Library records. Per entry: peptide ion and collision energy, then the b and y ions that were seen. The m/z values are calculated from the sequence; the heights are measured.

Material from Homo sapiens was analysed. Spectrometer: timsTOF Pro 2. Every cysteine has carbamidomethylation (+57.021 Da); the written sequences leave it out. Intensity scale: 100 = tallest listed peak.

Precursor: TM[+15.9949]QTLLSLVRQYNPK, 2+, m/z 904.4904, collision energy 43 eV
m/z 244.166, intensità 13 (y2+)
m/z 377.149, intensità 22 (b3+)
m/z 591.281, intensità 29 (b5+)
m/z 649.330, intensità 12 (y5+)
m/z 704.365, intensità 15 (b6+)
m/z 805.432, intensità 30 (y6+)
m/z 904.481, intensità 19 (b8+)
m/z 904.500, intensità 100 (y7+)
m/z 1003.549, intensità 10 (b9+)
m/z 1104.616, intensità 12 (y9+)
m/z 1431.832, intensità 18 (y12+)

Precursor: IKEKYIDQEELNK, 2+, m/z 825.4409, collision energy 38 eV
m/z 261.156, intensità 80 (y2+)
m/z 371.229, intensità 100 (b3+)
m/z 374.240, intensità 69 (y3+)
m/z 499.324, intensità 73 (b4+)
m/z 503.282, intensità 50 (y4+)
m/z 632.325, intensità 27 (y5+)
m/z 662.387, intensità 65 (b5+)
m/z 760.384, intensità 40 (y6+)
m/z 775.471, intensità 27 (b6+)
m/z 875.411, intensità 86 (y7+)
m/z 890.498, intensità 35 (b7+)
m/z 988.495, intensità 23 (y8+)
m/z 1018.557, intensità 27 (b8+)
m/z 1147.599, intensità 12 (b9+)
m/z 1151.558, intensità 7 (y9+)
m/z 1276.642, intensità 50 (b10+)
m/z 1279.653, intensità 62 (y10+)
m/z 1389.726, intensità 53 (b11+)
m/z 1408.695, intensità 63 (y11+)

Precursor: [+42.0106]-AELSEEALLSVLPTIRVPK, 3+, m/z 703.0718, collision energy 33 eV
m/z 243.098, intensità 40 (b2+)
m/z 356.182, intensità 71 (b3+)
m/z 405.763, intensità 39 (y7++)
m/z 443.214, intensità 36 (b4+)
m/z 462.305, intensità 81 (y8++)
m/z 499.335, intensità 56 (y4+)
m/z 555.356, intensità 59 (y10++)
m/z 611.898, intensità 34 (y11++)
m/z 612.419, intensità 15 (y5+)
m/z 668.440, intensità 71 (y12++)
m/z 701.299, intensità 40 (b6+)
m/z 703.958, intensità 100 (y13++)
m/z 713.467, intensità 86 (y6+)
m/z 768.480, intensità 45 (y14++)
m/z 772.336, intensità 53 (b7+)
m/z 810.520, intensità 95 (y7+)
m/z 833.001, intensità 17 (y15++)
m/z 876.517, intensità 59 (y16++)
m/z 923.604, intensità 42 (y8+)
m/z 933.059, intensità 49 (y17++)
m/z 997.580, intensità 64 (y18++)
m/z 998.504, intensità 57 (b9+)
m/z 1022.672, intensità 38 (y9+)
m/z 1109.704, intensità 32 (y10+)
m/z 1222.788, intensità 38 (y11+)

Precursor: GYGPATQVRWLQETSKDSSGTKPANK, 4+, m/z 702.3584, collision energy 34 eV
m/z 261.156, intensità 37 (y2+)
m/z 429.246, intensità 40 (y4+)
m/z 445.241, intensità 96 (y9++)
m/z 502.754, intensità 79 (y10++)
m/z 658.388, intensità 40 (y6+)
m/z 660.841, intensità 100 (y13++)
m/z 675.310, intensità 33 (b7+)
m/z 679.354, intensità 84 (b12++)
m/z 715.410, intensità 41 (y7+)
m/z 725.363, intensità 73 (y14++)
m/z 789.392, intensità 40 (y15++)
m/z 794.399, intensità 49 (b14++)
m/z 802.442, intensità 14 (y8+)
m/z 845.934, intensità 61 (y16++)
m/z 889.474, intensità 35 (y9+)
m/z 938.974, intensità 84 (y17++)
m/z 959.476, intensità 51 (b17++)
m/z 1004.501, intensità 53 (y10+)
m/z 1116.558, intensità 33 (b10+)
m/z 1130.588, intensità 48 (y20++)
m/z 1219.628, intensità 17 (y12+)

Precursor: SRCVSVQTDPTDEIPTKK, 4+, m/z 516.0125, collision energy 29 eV
m/z 275.208, intensità 54 (y2+)
m/z 376.255, intensità 56 (y3+)
m/z 466.258, intensità 62 (y8++)
m/z 473.308, intensità 33 (y4+)
m/z 503.239, intensità 40 (b4+)
m/z 514.785, intensità 100 (y9++)
m/z 590.271, intensità 15 (b5+)
m/z 622.822, intensità 62 (y11++)
m/z 689.340, intensità 63 (b6+)
m/z 715.435, intensità 17 (y6+)
m/z 830.462, intensità 15 (y7+)
m/z 1028.562, intensità 6 (y9+)
m/z 1143.589, intensità 34 (y10+)

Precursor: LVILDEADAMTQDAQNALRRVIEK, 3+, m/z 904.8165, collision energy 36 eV
m/z 326.244, intensità 29 (b3+)
m/z 439.328, intensità 40 (b4+)
m/z 554.355, intensità 28 (b5+)
m/z 649.389, intensità 34 (y11++)
m/z 683.397, intensità 9 (b6+)
m/z 754.435, intensità 17 (b7+)
m/z 770.931, intensità 28 (y13++)
m/z 821.455, intensità 37 (y14++)
m/z 869.461, intensità 13 (b8+)
m/z 886.975, intensità 32 (y15++)
m/z 922.494, intensità 29 (y16++)
m/z 940.499, intensità 14 (b9+)
m/z 980.007, intensità 20 (y17++)
m/z 1015.526, intensità 32 (y18++)
m/z 1071.539, intensità 16 (b10+)
m/z 1080.047, intensità 28 (y19++)
m/z 1137.561, intensità 100 (y20++)
m/z 1172.587, intensità 12 (b11+)
m/z 1194.103, intensità 32 (y21++)
m/z 1250.645, intensità 22 (y22++)
m/z 1283.668, intensità 11 (b23++)
m/z 1300.179, intensità 17 (y23++)

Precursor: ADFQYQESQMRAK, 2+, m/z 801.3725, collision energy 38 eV
m/z 334.140, intensità 66 (b3+)
m/z 374.251, intensità 91 (y3+)
m/z 462.198, intensità 100 (b4+)
m/z 505.292, intensità 33 (y4+)
m/z 625.262, intensità 67 (b5+)
m/z 633.350, intensità 59 (y5+)
m/z 720.382, intensità 33 (y6+)
m/z 849.425, intensità 51 (y7+)
m/z 977.483, intensità 40 (y8+)
m/z 1140.547, intensità 50 (y9+)
m/z 1268.605, intensità 19 (y10+)
m/z 1455.632, intensità 41 (b12+)

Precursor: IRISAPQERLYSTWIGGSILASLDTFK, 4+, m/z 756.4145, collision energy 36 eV
m/z 294.181, intensità 29 (y2+)
m/z 391.208, intensità 45 (y7++)
m/z 395.229, intensità 85 (y3+)
m/z 448.253, intensità 30 (b8++)
m/z 510.256, intensità 29 (y4+)
m/z 541.346, intensità 21 (b5+)
m/z 582.846, intensità 54 (b10++)
m/z 623.340, intensità 13 (y5+)
m/z 661.372, intensità 46 (y13++)
m/z 664.378, intensità 14 (b11++)
m/z 710.372, intensità 35 (y6+)
m/z 758.418, intensità 57 (b13++)
m/z 781.409, intensità 100 (y7+)
m/z 851.457, intensità 90 (b14++)
m/z 894.493, intensità 77 (y8+)
m/z 895.500, intensità 39 (b8+)
m/z 907.999, intensità 53 (b15++)
m/z 936.510, intensità 43 (b16++)
m/z 965.021, intensità 22 (b17++)
m/z 1007.577, intensità 41 (y9+)
m/z 1008.537, intensità 47 (b18++)
m/z 1051.601, intensità 10 (b9+)
m/z 1065.079, intensità 32 (b19++)
m/z 1094.609, intensità 42 (y10+)
m/z 1151.631, intensità 29 (y11+)
m/z 1164.685, intensità 38 (b10+)
m/z 1208.652, intensità 20 (y12+)
m/z 1241.652, intensità 20 (y22++)
m/z 1314.711, intensità 20 (b24++)

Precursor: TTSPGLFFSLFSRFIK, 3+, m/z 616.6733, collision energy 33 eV
m/z 455.779, intensità 44 (y7++)
m/z 646.364, intensità 33 (y10++)
m/z 650.398, intensità 16 (y5+)
m/z 702.906, intensità 53 (y11++)
m/z 731.416, intensità 27 (y12++)
m/z 779.943, intensità 100 (y13++)
m/z 797.467, intensità 31 (y6+)
m/z 823.459, intensità 46 (y14++)
m/z 910.551, intensità 27 (y7+)
m/z 997.583, intensità 26 (y8+)
m/z 1144.651, intensità 17 (y9+)
m/z 1291.720, intensità 31 (y10+)

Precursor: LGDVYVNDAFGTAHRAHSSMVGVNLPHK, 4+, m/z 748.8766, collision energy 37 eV
m/z 286.140, intensità 100 (b3+)
m/z 385.208, intensità 72 (b4+)
m/z 548.271, intensità 56 (b5+)
m/z 647.340, intensità 69 (b6+)
m/z 835.439, intensità 75 (y15++)
m/z 870.957, intensità 57 (y16++)
m/z 876.410, intensità 71 (b8+)
m/z 921.481, intensità 67 (y17++)
m/z 947.447, intensità 60 (b9+)
m/z 949.992, intensità 39 (y18++)
m/z 956.458, intensità 48 (b18++)
m/z 994.550, intensità 52 (y9+)
m/z 1023.526, intensità 86 (y19++)
m/z 1059.045, intensità 54 (y20++)
m/z 1116.558, intensità 68 (y21++)
m/z 1173.580, intensità 73 (y22++)
m/z 1223.114, intensità 56 (y23++)
m/z 1304.646, intensità 54 (y24++)